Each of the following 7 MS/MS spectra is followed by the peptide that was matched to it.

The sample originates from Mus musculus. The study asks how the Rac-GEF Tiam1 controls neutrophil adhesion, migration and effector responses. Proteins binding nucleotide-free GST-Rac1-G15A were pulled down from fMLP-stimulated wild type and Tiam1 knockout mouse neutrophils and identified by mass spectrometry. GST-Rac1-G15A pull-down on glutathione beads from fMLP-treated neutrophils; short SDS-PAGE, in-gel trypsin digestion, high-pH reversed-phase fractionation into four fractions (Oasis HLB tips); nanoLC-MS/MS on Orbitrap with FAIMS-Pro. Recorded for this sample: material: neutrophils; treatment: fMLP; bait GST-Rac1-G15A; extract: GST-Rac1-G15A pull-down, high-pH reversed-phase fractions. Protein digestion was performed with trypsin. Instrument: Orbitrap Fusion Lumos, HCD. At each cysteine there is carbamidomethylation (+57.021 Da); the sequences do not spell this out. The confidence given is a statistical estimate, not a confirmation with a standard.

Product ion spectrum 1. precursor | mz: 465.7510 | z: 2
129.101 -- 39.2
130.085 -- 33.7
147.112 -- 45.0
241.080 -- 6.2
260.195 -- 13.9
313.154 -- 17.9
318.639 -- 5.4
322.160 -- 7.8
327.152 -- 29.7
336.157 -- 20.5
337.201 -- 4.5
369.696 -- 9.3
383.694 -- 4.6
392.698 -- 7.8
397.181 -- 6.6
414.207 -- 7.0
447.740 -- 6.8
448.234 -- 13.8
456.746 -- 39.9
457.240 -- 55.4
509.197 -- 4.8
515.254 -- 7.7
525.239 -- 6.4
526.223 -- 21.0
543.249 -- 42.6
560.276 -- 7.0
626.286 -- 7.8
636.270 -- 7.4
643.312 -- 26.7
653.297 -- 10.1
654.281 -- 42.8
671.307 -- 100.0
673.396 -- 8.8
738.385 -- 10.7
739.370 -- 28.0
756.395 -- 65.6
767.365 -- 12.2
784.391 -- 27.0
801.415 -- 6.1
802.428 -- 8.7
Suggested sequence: QERQELK (prob. 98%)
Matched peaks: 129.101 = y1-H2O, 130.085 = y1-NH3, 147.112 = y1, 241.080 = b2-NH3, 260.195 = y2, 327.152 = b5-H2O²⁺, 336.157 = b5²⁺, 337.201 = y5²⁺, 383.694 = b6-H2O²⁺, 392.698 = b6²⁺, 397.181 = b3-NH3, 414.207 = b3, 456.746 = precursor-H2O²⁺, 457.240 = precursor-NH3²⁺, 525.239 = b4-NH3, 543.249 = int(ERQE), 643.312 = a5, 653.297 = b5-H2O, 654.281 = b5-NH3, 671.307 = b5, 673.396 = y5, 756.395 = a6, 767.365 = b6-NH3, 784.391 = b6

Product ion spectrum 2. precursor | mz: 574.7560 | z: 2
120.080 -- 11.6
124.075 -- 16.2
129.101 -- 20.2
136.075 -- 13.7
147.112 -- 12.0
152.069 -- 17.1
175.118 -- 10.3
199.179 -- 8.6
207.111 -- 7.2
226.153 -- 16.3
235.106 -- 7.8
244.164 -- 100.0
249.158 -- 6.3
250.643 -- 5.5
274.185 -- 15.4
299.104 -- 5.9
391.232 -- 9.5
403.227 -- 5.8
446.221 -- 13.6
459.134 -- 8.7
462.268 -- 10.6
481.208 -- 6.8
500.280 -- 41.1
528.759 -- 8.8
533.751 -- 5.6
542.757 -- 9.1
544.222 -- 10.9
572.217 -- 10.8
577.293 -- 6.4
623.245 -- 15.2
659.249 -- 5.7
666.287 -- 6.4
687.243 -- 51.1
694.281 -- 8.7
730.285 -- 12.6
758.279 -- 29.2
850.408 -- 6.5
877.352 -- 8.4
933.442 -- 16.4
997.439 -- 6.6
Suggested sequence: TYCFDAFPK (prob. 98%)
Matched peaks: 120.080 = Imm-F, 129.101 = y1-H2O, 136.075 = Imm-Y, 147.112 = y1, 226.153 = y2-H2O, 244.164 = y2, 391.232 = y3, 462.268 = y4, 481.208 = int(FDAF), 544.222 = a4, 572.217 = b4, 577.293 = y5, 659.249 = a5, 687.243 = b5, 730.285 = a6, 758.279 = b6

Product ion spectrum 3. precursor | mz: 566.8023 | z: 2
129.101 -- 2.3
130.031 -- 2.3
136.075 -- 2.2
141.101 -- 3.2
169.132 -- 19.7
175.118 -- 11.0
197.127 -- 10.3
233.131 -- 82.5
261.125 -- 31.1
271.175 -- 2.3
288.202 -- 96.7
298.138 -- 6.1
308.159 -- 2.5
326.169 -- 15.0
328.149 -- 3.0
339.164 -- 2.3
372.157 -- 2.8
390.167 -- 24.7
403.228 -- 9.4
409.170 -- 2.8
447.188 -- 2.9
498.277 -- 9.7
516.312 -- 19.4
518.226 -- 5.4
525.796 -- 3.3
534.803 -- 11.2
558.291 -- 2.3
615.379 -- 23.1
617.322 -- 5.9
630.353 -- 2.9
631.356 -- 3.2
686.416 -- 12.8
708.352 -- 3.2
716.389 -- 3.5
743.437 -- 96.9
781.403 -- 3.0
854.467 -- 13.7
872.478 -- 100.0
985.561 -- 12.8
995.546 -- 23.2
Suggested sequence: LM[Oxidation]EQLQVQK (prob. 85%)
Matched peaks: 129.101 = y1-H2O, 197.127 = b2-CH4SO, 233.131 = a2, 261.125 = b2, 326.169 = b3-CH4SO, 372.157 = b3-H2O, 390.167 = b3, 518.226 = b4, 534.803 = precursor-CH4SO²⁺, 558.291 = precursor-NH3²⁺, 615.379 = y5, 743.437 = y6, 854.467 = y7-H2O, 872.478 = y7

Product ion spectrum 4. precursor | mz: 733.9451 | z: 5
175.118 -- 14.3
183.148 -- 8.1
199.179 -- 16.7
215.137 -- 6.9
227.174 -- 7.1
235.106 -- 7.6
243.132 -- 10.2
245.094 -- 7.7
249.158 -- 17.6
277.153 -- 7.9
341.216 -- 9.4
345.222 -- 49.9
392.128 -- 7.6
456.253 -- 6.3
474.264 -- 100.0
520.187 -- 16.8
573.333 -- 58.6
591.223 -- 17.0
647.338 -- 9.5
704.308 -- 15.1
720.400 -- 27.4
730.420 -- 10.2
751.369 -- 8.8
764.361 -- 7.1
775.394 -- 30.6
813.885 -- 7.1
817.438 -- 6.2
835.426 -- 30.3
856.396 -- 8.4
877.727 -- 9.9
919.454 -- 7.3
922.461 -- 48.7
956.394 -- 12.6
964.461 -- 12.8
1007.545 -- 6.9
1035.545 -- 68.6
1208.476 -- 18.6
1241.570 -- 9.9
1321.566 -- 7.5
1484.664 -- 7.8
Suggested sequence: KIEFEQFLPM[Oxidation]M[Oxidation]QAISNNKDQGGYEDFVEGLR (prob. 90%)
Matched peaks: 175.118 = y1, 215.137 = int(IE-CO), 243.132 = int(IE), 245.094 = int(PM[Oxidation]), 345.222 = y3, 392.128 = int(PM[Oxidation]M[Oxidation]), 456.253 = y4-H2O, 474.264 = y4, 520.187 = int(PM[Oxidation]M[Oxidation]Q), 573.333 = y5, 591.223 = int(PM[Oxidation]M[Oxidation]QA), 647.338 = b5, 704.308 = int(PM[Oxidation]M[Oxidation]QAI), 720.400 = y6, 775.394 = b6, 835.426 = y7, 877.727 = y23³⁺, 922.461 = b7, 964.461 = y8, 1007.545 = a8, 1035.545 = b8, 1241.570 = y11, 1484.664 = y13

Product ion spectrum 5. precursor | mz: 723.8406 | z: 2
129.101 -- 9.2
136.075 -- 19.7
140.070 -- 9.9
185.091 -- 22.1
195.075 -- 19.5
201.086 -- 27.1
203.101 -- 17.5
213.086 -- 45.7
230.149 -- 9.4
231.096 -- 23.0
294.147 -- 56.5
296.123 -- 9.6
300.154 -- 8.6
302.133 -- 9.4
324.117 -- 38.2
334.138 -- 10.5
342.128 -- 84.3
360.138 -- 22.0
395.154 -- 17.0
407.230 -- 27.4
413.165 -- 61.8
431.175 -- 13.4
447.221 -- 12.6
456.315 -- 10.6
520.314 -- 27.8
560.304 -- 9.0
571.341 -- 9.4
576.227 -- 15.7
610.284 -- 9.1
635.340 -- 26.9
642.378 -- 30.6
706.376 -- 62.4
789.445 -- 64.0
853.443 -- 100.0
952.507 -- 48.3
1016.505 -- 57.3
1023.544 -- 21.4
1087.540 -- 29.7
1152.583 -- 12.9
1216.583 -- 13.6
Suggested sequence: ETEAYFADLIM[Oxidation]K (prob. 99%)
Matched peaks: 129.101 = y1-H2O, 136.075 = Imm-Y, 201.086 = int(EA), 203.101 = a2, 213.086 = b2-H2O, 230.149 = y2-CH4SO, 231.096 = b2, 294.147 = y2, 300.154 = int(ADL), 302.133 = int(TEA), 334.138 = int(FAD), 342.128 = b3-H2O, 360.138 = b3, 407.230 = y3, 413.165 = b4-H2O, 431.175 = b4, 447.221 = int(FADL), 456.315 = y4-CH4SO, 520.314 = y4, 571.341 = y5-CH4SO, 576.227 = b5-H2O, 635.340 = y5, 642.378 = y6-CH4SO, 706.376 = y6, 789.445 = y7-CH4SO, 853.443 = y7, 952.507 = y8-CH4SO, 1016.505 = y8, 1023.544 = y9-CH4SO, 1087.540 = y9, 1152.583 = y10-CH4SO, 1216.583 = y10

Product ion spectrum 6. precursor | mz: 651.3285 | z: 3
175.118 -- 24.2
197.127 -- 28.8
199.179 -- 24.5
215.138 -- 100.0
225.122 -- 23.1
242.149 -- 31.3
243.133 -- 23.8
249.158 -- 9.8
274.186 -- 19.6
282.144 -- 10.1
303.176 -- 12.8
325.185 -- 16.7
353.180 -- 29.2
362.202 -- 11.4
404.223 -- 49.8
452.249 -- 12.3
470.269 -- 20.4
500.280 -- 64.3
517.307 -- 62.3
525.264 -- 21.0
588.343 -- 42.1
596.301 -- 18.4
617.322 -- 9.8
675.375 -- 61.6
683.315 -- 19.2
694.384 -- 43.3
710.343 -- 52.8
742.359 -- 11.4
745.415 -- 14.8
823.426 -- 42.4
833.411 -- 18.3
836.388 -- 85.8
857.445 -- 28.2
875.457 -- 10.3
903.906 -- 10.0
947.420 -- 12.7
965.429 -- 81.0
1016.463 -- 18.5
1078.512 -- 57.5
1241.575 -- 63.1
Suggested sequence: LQLQQEM[Oxidation]ELLNAYQSK (prob. 90%)
Matched peaks: 225.122 = b2-NH3, 242.149 = b2, 362.202 = y3, 525.264 = y4, 596.301 = y5, 710.343 = y6, 823.426 = y7, 1016.463 = b8

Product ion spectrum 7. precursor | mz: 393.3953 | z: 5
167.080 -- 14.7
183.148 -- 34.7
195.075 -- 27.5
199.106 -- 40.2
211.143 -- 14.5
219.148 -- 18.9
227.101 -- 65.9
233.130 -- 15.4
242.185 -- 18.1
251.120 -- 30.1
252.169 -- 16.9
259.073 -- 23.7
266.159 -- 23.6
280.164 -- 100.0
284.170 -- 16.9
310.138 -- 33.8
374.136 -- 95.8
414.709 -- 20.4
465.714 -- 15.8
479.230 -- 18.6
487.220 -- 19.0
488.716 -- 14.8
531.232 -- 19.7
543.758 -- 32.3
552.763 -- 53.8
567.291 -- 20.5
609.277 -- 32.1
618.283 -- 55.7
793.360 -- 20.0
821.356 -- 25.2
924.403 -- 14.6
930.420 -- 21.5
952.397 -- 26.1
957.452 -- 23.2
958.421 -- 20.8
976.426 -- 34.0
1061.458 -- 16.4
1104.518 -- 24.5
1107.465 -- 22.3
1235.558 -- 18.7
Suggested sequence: LPEM[Oxidation]LKMFEDRLCHK (prob. 99%)
Matched peaks: 183.148 = a2, 211.143 = b2, 266.159 = y2-H2O, 284.170 = y2, 374.136 = int(PEM[Oxidation]), 414.709 = y6²⁺, 479.230 = y7²⁺, 487.220 = b4, 543.758 = y8-H2O²⁺, 552.763 = y8²⁺, 609.277 = y9-H2O²⁺, 618.283 = y9²⁺, 957.452 = y7, 1104.518 = y8, 1235.558 = y9